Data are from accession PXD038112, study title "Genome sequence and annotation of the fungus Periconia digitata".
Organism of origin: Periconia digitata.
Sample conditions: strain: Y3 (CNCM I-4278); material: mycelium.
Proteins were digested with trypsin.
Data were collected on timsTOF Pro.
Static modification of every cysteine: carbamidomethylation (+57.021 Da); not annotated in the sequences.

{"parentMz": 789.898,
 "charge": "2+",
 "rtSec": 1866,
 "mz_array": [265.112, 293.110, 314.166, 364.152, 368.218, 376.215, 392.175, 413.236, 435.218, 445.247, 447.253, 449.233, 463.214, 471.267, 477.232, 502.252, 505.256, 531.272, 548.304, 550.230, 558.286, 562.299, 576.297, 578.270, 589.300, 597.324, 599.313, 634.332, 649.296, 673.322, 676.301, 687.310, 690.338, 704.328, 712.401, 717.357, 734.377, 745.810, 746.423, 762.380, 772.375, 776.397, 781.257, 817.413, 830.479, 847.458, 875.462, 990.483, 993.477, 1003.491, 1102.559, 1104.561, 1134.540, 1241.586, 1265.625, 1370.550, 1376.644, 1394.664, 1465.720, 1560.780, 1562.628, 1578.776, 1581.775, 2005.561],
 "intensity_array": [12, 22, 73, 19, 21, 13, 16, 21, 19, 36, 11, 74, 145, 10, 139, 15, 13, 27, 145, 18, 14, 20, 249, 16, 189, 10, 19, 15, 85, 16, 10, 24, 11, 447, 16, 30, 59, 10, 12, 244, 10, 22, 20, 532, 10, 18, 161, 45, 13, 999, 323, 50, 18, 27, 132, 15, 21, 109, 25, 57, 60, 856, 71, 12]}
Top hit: IAEYVWIDGSNGVR
Assignment confidence: confident, 99%
Mods: none | Chemical formula: C71H107N19O22 | Calculated mass: 1577.7838 Da | Bond coverage: 8 of 13 | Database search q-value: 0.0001 | Species: Periconia digitata | Termini: one end was not made by the enzyme | Residues the ladder does not order: I1-A2, G9-S10, N11-R14
Peak labels: {"293.11": "int. EY", "314.17": "b3", "445.25": "y4", "463.21": "int. AEYV", "477.23": "b4", "502.25": "y9++", "548.30": "a5", "558.29": "b5-H2O", "562.30": "int. YVWI", "576.30": "b5", "589.30": "y6", "687.31": "y7-NH3", "704.33": "y7", "762.38": "b6", "817.41": "y8", "875.46": "b7", "990.48": "b8", "1003.49": "y9", "1102.56": "y10", "1134.54": "b10", "1265.63": "y11", "1376.64": "y12-H2O", "1394.66": "y12", "1578.78": "p"}